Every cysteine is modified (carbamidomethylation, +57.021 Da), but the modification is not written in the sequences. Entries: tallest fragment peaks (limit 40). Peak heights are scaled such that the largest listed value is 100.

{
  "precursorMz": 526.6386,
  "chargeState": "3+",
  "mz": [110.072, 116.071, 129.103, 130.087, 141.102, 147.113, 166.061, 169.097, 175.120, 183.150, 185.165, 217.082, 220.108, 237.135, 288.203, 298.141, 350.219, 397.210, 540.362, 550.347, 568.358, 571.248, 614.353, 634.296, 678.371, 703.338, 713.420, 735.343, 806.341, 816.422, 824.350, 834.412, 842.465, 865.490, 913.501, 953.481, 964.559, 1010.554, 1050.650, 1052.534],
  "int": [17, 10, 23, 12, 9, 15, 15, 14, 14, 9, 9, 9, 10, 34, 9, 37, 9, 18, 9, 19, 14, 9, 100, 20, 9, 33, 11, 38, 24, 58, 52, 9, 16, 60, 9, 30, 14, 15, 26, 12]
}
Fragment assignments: 129.103 = y1-H2O, 130.087 = y1-NH3, 147.113 = y1, 298.141 = int PAE, 397.210 = int PAEV, 540.362 = a5, 550.347 = b5-H2O, 568.358 = b5, 614.353 = y6, 713.420 = y7, 842.465 = y8, 865.490 = b8, 913.501 = y9, 964.559 = b9, 1010.554 = y10
Rank 1: RKPVSPAEVPAEVAK
Estimated probability: 90%
Molecular formula: C70H120N20O21; Protein match: non-specific serine/threonine protein kinase (Tb05.26K5.430, Q57ZV8); Protein positions: 736-750; Species: Trypanosoma brucei; Order not shown by the fragments: R1-S5, P10-A14

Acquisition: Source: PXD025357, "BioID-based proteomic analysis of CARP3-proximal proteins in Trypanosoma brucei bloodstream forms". The material is from Trypanosoma brucei. Protein digestion was performed with trypsin. Note that the instrument was Q Exactive. Multiply charged fragments may be listed at their singly charged m/z, since the data were charge-deconvoluted.